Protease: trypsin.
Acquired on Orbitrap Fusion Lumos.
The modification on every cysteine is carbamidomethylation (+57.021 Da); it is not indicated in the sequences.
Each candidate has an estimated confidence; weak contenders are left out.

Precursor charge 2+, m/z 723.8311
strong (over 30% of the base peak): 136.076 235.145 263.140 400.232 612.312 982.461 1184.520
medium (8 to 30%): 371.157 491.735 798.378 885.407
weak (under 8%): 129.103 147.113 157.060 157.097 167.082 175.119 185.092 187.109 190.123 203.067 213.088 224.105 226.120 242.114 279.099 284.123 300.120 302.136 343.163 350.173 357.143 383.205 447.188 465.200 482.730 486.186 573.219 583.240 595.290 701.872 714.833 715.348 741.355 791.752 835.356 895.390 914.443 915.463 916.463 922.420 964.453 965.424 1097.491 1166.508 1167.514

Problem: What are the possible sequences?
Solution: YVSDPSGEPDPQR
How sure: confident, 99%
Not ruled out: -

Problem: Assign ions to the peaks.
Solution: 136.08 = Imm-Y; 157.10 = internal PS-CO; 167.08 = internal PS-H2O; 175.12 = y1; 185.09 = internal PS; 187.11 = internal VS; 203.07 = internal SD; 213.09 = internal DP; 224.11 = internal PSG-H2O; 226.12 = internal PQ; 235.15 = a2; 242.11 = internal PSG; 263.14 = b2; 284.12 = internal GEP; 300.12 = internal SDP; 302.14 = internal VSD; 350.17 = b3; 357.14 = internal DPSG; 371.16 = internal PSGE; 383.21 = y3-NH3; 400.23 = y3; 447.19 = b4-H2O; 465.20 = b4; 482.73 = y9-H2O 2+; 491.74 = y9 2+; 583.24 = internal PSGEPD; 595.29 = y5-NH3; 612.31 = y5; 714.83 = prec-H2O 2+; 741.36 = y6; 798.38 = y7; 835.36 = b8; 885.41 = y8; 964.45 = y9-H2O; 982.46 = y9; 1097.49 = y10; 1166.51 = y11-H2O; 1167.51 = y11-H2O iso1; 1184.52 = y11

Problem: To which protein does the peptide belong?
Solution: NADH dehydrogenase [ubiquinone] 1 beta subcomplex subunit 7 (NDUFB7, A0A6J2C7Y2), residues 9 to 21.

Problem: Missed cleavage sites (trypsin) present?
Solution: None present.

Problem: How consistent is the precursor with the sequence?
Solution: Theoretical m/z = 723.8284, thus error = +3.7 ppm.

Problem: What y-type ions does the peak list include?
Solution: y1, y3, y5, y6, y7, y8, y9, y10 and y11.